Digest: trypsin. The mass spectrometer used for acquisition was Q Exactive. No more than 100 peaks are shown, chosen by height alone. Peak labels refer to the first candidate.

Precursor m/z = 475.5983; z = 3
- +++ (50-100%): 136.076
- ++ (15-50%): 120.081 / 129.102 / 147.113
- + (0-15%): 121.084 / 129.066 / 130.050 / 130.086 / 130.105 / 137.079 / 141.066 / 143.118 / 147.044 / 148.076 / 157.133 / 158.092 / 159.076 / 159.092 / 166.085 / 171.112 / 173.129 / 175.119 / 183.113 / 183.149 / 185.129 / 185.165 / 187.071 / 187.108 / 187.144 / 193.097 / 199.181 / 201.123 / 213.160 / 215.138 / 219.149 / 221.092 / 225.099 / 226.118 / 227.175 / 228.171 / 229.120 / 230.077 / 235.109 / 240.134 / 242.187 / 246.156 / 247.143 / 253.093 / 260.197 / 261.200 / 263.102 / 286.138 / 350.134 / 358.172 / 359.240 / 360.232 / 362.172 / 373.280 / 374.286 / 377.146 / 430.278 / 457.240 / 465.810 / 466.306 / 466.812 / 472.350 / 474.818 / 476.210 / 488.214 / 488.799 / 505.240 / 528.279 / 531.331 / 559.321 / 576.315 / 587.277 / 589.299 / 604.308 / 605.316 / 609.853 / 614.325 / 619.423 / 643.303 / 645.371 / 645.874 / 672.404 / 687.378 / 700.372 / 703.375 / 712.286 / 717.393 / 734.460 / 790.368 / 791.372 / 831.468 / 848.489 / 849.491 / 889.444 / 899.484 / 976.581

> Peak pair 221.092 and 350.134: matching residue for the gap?
They sit 129.042 apart, and that matches glutamate (E) (residue mass 129.043).

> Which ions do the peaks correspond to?
mz,ion
120.081,imm(F)
121.084,imm(F)+i
129.102,y1-H2O
130.086,y1-NH3
130.105,y1-H2O+i
136.076,imm(Y)
137.079,imm(Y)+i
147.113,y1
159.076,int GE-CO
185.165,int VL-CO
187.071,int GE
187.144,y3^2
193.097,a2
199.181,int LL-CO
201.123,int EV-CO
213.160,int VL
219.149,int FV-CO
221.092,b2
227.175,int LL
228.171,int VK
229.120,int EV
230.077,int ND
235.109,int DF-CO
242.187,y2-H2O
247.143,int FV
260.197,y2
261.200,y2+i
263.102,int DF
286.138,int GEV
350.134,b3
358.172,int KND
362.172,int DFV
373.280,y3
374.286,y3+i
377.146,int NDF
457.240,int VKND
472.350,y4
476.210,int NDFV
488.799,y8^2
505.240,int KNDF
619.423,y5
831.468,y7-NH3
848.489,y7
849.491,y7+i
976.581,y8

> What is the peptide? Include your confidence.
YGEVKNDFVLLK [very high]

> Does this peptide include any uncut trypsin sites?
1, located after K5.